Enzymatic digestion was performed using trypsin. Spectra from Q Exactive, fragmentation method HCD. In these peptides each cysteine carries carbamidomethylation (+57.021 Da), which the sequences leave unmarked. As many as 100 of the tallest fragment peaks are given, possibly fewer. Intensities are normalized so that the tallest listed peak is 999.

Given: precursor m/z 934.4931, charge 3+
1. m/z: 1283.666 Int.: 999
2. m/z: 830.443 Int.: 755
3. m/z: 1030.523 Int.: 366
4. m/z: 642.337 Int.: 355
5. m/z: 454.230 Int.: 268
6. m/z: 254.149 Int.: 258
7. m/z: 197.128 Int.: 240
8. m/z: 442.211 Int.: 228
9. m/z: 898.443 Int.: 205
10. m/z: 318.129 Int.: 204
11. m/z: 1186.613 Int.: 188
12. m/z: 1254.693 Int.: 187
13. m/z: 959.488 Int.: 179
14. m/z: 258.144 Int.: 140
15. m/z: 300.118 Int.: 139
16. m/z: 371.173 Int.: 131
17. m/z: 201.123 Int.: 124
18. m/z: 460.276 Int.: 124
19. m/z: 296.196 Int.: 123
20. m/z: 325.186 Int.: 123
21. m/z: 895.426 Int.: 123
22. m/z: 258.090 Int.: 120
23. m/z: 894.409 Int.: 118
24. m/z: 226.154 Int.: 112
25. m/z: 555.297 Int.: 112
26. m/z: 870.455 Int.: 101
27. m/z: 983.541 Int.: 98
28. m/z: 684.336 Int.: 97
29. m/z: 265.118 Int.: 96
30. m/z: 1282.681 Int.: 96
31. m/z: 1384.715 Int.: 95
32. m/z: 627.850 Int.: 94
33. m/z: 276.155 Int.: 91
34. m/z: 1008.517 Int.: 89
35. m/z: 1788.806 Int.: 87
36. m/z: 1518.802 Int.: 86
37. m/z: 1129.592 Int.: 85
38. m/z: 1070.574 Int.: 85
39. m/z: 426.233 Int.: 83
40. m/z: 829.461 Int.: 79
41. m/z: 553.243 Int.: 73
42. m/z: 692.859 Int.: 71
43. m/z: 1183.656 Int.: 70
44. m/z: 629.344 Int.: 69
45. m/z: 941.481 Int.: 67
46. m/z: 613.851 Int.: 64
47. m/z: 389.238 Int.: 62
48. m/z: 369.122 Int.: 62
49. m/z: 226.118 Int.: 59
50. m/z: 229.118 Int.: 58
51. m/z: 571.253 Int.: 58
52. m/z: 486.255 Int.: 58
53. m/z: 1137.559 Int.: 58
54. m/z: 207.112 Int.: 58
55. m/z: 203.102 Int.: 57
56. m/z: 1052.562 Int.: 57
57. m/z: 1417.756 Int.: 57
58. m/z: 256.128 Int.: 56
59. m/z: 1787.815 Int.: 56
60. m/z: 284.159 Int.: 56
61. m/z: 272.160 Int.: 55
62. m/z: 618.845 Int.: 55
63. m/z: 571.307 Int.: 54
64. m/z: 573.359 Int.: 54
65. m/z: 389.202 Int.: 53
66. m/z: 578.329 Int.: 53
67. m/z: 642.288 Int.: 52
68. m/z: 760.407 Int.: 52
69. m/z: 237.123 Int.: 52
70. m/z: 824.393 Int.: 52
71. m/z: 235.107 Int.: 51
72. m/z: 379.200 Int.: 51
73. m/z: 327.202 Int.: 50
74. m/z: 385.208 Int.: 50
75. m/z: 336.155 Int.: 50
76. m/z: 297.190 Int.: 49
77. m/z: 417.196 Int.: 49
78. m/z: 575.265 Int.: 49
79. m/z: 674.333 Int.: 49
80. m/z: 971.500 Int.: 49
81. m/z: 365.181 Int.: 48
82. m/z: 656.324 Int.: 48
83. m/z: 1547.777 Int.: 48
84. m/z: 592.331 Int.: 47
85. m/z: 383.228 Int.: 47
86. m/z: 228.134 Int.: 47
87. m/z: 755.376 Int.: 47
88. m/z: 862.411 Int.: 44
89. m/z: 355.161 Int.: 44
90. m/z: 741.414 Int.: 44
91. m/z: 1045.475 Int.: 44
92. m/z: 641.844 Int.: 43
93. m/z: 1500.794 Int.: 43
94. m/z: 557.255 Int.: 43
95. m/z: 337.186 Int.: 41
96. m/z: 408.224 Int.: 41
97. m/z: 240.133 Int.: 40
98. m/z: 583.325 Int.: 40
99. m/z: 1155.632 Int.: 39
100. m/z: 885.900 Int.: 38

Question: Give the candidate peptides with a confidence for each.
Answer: VPVSTKEELSLAYTPGVAEPCLAIQ[+0.9840]K - 0.99

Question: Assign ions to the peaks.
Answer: b2 = 197.13; internal LS = 201.12; internal AY-CO = 207.11; internal GVA = 228.13; internal AY = 235.11; internal YT-CO = 237.12; internal PGV = 254.15; internal TPG = 256.13; internal PC = 258.09; y2-H2O = 258.14; internal YT = 265.12; internal SLA = 272.16; y2 = 276.16; internal PVS = 284.16; b3 = 296.20; internal PGVA = 325.19; internal AYT = 336.16; internal PCL = 371.17; b4 = 383.23; internal PVST = 385.21; y3 = 389.24; internal PCLA = 442.21; internal PGVAE = 454.23; y4 = 460.28; internal PCLAI = 555.30; y5 = 573.36; b11-H2O++ = 583.33; b11++ = 592.33; b12-H2O++ = 618.85; b12++ = 627.85; y12++ = 642.34; internal PCLAIQ[+0.9840] = 684.34; y13++ = 692.86; b7 = 741.41; y7 = 830.44; b8 = 870.46; y8-H2O = 941.48; y8 = 959.49; b9 = 983.54; y9 = 1030.52; b10-H2O = 1052.56; b10 = 1070.57; y10 = 1129.59; b11 = 1183.66; y11 = 1186.61; b12 = 1254.69; y12 = 1283.67; y13 = 1384.72; b13 = 1417.76; b14-H2O = 1500.79; b14 = 1518.80; y14 = 1547.78

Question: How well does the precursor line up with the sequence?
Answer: Referenced to the computed m/z of 934.4929, the error is +0.2 ppm.

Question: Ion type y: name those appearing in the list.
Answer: y2, y3, y4, y5, y7, y8, y9, y10, y11, y12, y13 and y14.